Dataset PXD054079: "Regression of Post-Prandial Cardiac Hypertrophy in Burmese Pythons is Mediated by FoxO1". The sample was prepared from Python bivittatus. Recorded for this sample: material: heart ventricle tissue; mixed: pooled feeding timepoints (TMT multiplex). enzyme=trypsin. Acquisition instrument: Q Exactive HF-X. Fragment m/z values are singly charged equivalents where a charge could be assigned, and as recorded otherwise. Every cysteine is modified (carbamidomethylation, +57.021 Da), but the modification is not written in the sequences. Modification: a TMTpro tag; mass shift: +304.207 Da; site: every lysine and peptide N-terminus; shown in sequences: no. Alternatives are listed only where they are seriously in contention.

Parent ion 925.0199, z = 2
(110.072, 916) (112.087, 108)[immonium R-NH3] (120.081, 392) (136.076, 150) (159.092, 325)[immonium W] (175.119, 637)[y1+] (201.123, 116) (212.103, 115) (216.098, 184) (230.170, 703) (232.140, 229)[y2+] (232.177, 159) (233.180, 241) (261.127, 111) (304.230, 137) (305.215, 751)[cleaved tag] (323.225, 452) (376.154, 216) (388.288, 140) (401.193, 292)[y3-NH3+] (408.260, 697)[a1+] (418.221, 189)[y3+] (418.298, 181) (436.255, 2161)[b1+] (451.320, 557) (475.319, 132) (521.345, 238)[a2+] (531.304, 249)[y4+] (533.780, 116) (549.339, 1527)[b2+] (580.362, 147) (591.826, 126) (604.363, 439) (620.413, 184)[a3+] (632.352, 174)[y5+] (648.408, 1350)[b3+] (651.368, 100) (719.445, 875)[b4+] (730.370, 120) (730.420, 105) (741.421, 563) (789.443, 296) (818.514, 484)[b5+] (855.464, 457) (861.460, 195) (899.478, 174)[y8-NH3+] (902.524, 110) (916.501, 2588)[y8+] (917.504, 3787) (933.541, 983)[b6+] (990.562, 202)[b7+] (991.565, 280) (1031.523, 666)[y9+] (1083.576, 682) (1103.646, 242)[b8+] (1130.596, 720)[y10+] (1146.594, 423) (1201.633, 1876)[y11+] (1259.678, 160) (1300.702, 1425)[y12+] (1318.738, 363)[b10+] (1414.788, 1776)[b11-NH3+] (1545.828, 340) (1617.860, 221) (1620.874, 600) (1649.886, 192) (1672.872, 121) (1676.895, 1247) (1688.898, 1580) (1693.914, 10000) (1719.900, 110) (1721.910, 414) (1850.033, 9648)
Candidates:
1. MLVAVDGINTLWGR [0.99]
Mods: only the fixed ones; Monoisotopic mass: 1848.0252 Da; Error: +0.0 ppm; Share of listed intensity explained: 36%; Backbone bonds with an ion: 13 of 13; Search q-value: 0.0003; Protein: Small ribosomal subunit protein mS29 (DAP3, A0A9F2WIA2); Protein positions: 255-268; Species: Python bivittatus; Measured neutral mass: 1848.025 Da